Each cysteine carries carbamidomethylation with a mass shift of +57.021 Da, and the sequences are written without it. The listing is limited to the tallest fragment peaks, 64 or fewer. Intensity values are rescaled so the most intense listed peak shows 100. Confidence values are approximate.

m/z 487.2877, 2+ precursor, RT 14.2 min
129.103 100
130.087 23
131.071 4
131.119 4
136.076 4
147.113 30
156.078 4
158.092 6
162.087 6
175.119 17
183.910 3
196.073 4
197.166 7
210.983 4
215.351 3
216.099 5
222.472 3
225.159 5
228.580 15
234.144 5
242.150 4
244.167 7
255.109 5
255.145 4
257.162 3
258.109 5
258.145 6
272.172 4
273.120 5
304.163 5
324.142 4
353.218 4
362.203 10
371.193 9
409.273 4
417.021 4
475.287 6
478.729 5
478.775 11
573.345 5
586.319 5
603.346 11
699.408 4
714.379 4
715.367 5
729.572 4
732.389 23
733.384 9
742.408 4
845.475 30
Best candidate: KLEQISQK
Reliability: 99%
Alternatives: n/a
Chemical formula: C42H76N12O14 | Calculated mass: 972.5604 Da | Precursor error: +0.5 ppm | Backbone bonds with an ion: 7 of 7 | Species: Homo sapiens | Measured neutral mass: 972.561 Da
Peak identities: {"y1-H2O": 129.103, "y1": 147.113, "y7": 845.475, "y1-NH3": 130.087, "y6": 732.389, "y5": 603.346, "prec-NH3++": 478.775, "y3": 362.203, "internal-LEQ": 371.193, "y4": 475.287, "y2-NH3": 258.145, "y6-NH3": 715.367, "y5-NH3": 586.319, "b2-NH3": 225.159, "b3-H2O": 353.218, "b6": 699.408, "y6-H2O": 714.379, "y2-H2O": 257.162}

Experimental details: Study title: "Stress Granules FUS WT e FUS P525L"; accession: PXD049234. The specimen is from Homo sapiens. The digestion used trypsin. Fragmentation was carried out by HCD, with Orbitrap Exploris 480 as the instrument.